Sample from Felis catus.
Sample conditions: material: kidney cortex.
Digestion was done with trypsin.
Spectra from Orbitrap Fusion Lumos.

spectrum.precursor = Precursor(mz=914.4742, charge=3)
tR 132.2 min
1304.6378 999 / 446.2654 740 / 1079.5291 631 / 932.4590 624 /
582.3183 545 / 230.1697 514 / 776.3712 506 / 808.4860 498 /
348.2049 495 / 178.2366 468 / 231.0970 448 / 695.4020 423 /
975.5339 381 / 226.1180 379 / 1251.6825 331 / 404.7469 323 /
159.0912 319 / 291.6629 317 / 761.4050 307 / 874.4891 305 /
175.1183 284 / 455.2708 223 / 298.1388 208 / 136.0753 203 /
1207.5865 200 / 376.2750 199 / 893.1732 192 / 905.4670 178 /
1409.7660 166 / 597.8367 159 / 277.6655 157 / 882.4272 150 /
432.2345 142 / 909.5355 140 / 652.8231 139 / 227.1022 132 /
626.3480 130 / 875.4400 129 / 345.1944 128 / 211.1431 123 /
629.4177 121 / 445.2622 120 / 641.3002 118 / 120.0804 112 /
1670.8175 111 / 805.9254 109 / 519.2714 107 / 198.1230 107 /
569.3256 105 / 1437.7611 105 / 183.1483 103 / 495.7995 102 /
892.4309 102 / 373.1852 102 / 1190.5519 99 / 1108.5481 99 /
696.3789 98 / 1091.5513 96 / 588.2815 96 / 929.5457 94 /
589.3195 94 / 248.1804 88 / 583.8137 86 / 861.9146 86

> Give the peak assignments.
120.0804 → immonium F
159.0912 → immonium W
175.1183 → y1
198.1230 → PQ-CO internal
226.1180 → PQ internal
230.1697 → whole tag
291.6629 → b3^2+
348.2049 → b4^2+
373.1852 → PQF internal
404.7469 → b5^2+
445.2622 → b2
446.2654 → b6-H2O^2+
455.2708 → b6^2+
495.7995 → b7-H2O^2+
519.2714 → y4
569.3256 → b8^2+
582.3183 → b3
589.3195 → b9-NH3^2+
597.8367 → b9^2+
626.3480 → b10^2+
652.8231 → y12^2+
695.4020 → b4
776.3712 → y7
808.4860 → b5
875.4400 → y8
909.5355 → b6
932.4590 → y9
1079.5291 → y10
1190.5519 → y11-NH3
1207.5865 → y11
1251.6825 → b10
1304.6378 → y12
1409.7660 → a11
1437.7611 → b11

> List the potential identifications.
[+229.1629]-TNHLITVEGGWPQFGVGAEIC[+57.0215]AR (confidence 99%)

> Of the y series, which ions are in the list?
y1, y4, y7, y8, y9, y10, y11 and y12.

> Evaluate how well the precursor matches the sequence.
That is an error of +1.8 ppm, since the calculated m/z is 914.4725.

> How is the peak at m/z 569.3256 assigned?
The peak at m/z 569.3256 is b8^2+: the first 8 residues (TNHLITVE), charge 2+.